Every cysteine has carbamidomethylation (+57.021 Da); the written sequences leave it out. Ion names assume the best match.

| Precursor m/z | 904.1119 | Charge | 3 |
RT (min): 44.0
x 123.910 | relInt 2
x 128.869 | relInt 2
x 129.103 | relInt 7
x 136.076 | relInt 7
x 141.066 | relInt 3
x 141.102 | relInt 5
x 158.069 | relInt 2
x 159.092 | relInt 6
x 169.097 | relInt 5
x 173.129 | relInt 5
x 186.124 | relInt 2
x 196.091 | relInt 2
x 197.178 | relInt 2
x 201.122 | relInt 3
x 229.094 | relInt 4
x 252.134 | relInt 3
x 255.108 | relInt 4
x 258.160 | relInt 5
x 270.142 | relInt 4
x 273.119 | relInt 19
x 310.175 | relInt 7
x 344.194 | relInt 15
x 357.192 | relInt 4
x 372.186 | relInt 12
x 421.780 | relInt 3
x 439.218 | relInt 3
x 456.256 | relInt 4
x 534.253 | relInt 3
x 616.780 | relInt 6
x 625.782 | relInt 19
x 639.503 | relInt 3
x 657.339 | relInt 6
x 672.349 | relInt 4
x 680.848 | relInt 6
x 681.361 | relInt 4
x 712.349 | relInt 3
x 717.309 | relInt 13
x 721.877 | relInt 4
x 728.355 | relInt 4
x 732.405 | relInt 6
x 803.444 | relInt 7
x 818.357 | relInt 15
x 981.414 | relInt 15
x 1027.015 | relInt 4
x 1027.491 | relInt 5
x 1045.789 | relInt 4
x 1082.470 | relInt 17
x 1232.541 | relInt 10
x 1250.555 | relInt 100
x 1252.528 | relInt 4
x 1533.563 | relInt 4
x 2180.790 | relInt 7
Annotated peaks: 129.103: y1-H2O, 136.076: imm. Y, 141.066: b2-H2O, 141.102: internal PA-CO, 159.092: imm. W, 169.097: internal PA, 229.094: internal NN, 252.134: internal PAT-H2O, 255.108: b3-H2O, 270.142: internal PAT, 273.119: b3, 310.175: y2, 344.194: a4, 357.192: internal WVA, 372.186: b4, 439.218: y3, 456.256: internal KNNV, 534.253: internal PATYT, 616.780: y10-H2O++, 625.782: y10++, 657.339: b6, 672.349: b12-NH3++, 680.848: b12++, 717.309: y5, 721.877: b13-NH3++, 818.357: y6, 981.414: y7, 1027.015: y17++, 1082.470: y8, 1232.541: y10-H2O, 1250.555: y10
Leading candidate: GTNVWVALYKNNVPATYTYDEYK picked at isotope +1
Estimated probability: 90%
Other possibilities: none found
Modified residues: none
Monoisotopic mass: 2708.3122 Da
Backbone bonds with an ion: 11 of 22
Protein: Collagen alpha-2(VIII) chain (COL8A2, P25067)
Protein positions: 630-652
Protein's organism: Homo sapiens

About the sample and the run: This one is from Homo sapiens. Cleavage enzyme: trypsin. Fragmentation = HCD.